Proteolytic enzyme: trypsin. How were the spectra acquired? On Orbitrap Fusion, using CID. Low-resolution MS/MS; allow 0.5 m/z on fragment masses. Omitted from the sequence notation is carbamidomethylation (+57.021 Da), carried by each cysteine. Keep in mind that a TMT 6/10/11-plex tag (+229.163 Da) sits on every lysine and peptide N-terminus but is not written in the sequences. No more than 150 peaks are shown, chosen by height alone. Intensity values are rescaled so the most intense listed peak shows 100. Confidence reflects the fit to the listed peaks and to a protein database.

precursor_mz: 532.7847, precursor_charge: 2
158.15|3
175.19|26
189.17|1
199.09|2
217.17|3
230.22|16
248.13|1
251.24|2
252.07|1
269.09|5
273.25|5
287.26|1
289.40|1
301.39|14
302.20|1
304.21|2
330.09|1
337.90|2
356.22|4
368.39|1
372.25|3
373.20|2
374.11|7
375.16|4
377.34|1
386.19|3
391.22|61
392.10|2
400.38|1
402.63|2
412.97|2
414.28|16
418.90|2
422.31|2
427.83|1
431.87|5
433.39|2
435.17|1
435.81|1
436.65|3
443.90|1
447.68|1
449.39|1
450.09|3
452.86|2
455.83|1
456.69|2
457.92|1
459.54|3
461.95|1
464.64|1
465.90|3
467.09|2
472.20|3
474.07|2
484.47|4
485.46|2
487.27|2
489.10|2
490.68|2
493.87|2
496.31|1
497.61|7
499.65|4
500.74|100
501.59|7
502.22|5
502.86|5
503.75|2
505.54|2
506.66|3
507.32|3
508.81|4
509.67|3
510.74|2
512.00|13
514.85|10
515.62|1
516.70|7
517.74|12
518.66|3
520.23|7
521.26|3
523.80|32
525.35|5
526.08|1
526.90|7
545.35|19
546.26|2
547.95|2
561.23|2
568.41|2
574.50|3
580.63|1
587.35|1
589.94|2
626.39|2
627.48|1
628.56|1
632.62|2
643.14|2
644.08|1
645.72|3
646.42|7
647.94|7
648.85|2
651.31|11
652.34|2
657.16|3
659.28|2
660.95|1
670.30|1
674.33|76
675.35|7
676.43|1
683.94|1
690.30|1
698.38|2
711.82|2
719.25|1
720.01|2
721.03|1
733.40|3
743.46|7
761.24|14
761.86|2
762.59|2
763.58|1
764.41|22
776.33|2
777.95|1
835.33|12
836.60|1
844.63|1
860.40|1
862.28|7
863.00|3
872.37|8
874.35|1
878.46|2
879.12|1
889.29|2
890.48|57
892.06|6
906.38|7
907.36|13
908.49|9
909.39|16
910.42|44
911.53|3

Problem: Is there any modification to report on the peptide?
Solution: The answer is no.

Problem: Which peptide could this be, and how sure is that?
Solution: ALMESER
Match confidence: 99%

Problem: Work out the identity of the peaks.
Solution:
158.15: y1-NH3
175.19: y1
273.25: a1
301.39: b1
304.21: y2
391.22: y3
392.10: y3 isotope
414.28: b2
502.22: y4-H2O
520.23: y4
521.26: y4 isotope
523.80: p-H2O++
545.35: b3
546.26: b3 isotope
646.42: a4
651.31: y5
652.34: y5 isotope
674.33: b4
675.35: b4 isotope
733.40: a5
743.46: b5-H2O
764.41: y6
872.37: b6-H2O
890.48: b6

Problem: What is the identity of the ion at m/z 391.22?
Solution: m/z 391.22: y3, the last 3 residues (SER), charge 1+.

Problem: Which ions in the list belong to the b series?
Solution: b1, b2, b3, b4 and b6.

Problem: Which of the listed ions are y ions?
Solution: y1, y2, y3, y4, y5 and y6.